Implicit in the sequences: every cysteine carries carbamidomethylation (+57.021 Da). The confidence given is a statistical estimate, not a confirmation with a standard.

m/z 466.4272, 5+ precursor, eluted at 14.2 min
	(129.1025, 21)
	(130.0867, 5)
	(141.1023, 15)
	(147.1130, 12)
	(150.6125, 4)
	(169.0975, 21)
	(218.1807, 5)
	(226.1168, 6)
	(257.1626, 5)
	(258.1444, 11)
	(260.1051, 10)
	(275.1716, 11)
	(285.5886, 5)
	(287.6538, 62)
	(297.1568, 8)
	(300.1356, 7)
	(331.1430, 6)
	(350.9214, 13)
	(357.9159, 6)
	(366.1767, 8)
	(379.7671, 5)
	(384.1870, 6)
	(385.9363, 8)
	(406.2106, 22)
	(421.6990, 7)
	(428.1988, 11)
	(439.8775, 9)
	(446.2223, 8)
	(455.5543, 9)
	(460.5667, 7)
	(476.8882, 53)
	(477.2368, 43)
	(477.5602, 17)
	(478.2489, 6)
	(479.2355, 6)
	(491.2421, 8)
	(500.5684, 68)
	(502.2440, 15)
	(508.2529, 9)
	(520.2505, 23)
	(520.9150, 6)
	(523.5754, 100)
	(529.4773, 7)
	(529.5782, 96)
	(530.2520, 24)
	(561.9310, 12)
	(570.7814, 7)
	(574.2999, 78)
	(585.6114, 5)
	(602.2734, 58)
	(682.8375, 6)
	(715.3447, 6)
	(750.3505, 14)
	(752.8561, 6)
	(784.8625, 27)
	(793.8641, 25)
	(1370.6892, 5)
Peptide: DM[+15.9949]GRHEARPHPQASPAPAMQK - 0.90
Modifications: oxidation on M2 | Error: -0.7 ppm | Share of listed intensity explained: 63% | Protein match: Protein bassoon (Bsn, O88737) | Protein positions: 3682-3702 | Protein's organism: Mus musculus | Order not fixed by the main ion series: D1-H10, P11-Q12, P17-A18
Assigned peaks:
529.5782,b14³⁺
574.2999,y5
500.5684,b13³⁺
287.6538,y5²⁺
602.2734,b10²⁺
476.8882,b12³⁺
784.8625,b14-H2O²⁺
793.8641,b14²⁺
406.2106,y3
129.1025,y1-H2O
169.0975,internal PA
141.1023,internal PA-CO
750.3505,b13²⁺
147.1130,y1
561.9310,b15³⁺
428.1988,internal PAMQ
275.1716,y2
258.1444,y2-NH3
260.1051,internal MQ
297.1568,internal PQA
300.1356,internal PAM
331.1430,internal AMQ
226.1168,internal PQ
384.1870,internal PQAS
585.6114,b16³⁺
130.0867,y1-NH3
257.1626,y2-H2O

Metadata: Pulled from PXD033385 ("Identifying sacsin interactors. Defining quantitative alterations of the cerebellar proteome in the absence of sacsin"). Species in the dataset: Homo sapiens and Mus musculus. Conditions of this sample: strain: C57BL/6; material: cerebellum; genotype: wild type; extract: whole tissue lysate (8 M urea); method: Orbitrap Exploris 480. Protein digestion was performed with trypsin. Fragmentation type: HCD.